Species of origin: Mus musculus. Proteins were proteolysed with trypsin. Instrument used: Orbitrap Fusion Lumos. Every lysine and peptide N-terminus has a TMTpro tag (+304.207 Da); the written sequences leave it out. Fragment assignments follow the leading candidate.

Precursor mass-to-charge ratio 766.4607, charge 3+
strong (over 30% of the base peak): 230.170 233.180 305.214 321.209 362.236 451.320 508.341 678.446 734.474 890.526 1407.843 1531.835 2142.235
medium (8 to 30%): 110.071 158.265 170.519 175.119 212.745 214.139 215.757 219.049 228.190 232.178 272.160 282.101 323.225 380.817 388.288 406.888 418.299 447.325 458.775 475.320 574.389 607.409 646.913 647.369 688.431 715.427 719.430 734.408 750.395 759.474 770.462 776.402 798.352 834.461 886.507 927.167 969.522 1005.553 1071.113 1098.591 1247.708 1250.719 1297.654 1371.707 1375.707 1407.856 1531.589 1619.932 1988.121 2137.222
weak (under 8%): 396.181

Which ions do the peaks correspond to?
- 890.53: y(6)
- 508.34: y(2)
- 451.32: y(1)
- 1407.84: b(8)
- 305.21: cleaved tag
- 678.45: y(4)
- 362.24: b(1)
- 607.41: y(3)
- 574.39: b(3)
- 475.32: b(2)
- 688.43: b(4)
- 646.91: b(7)++
- 1619.93: b(10)
- 1005.55: y(7)
- 886.51: b(12)-H2O++
- 719.43: y(8)++
- 447.33: a(2)
- 759.47: b(5)

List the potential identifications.
GIVNATKDPDAVGK, firm

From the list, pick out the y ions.
y1, y2, y3, y4, y6, y7 and y8.

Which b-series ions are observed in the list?
b1, b2, b3, b4, b5, b7, b8 and b10.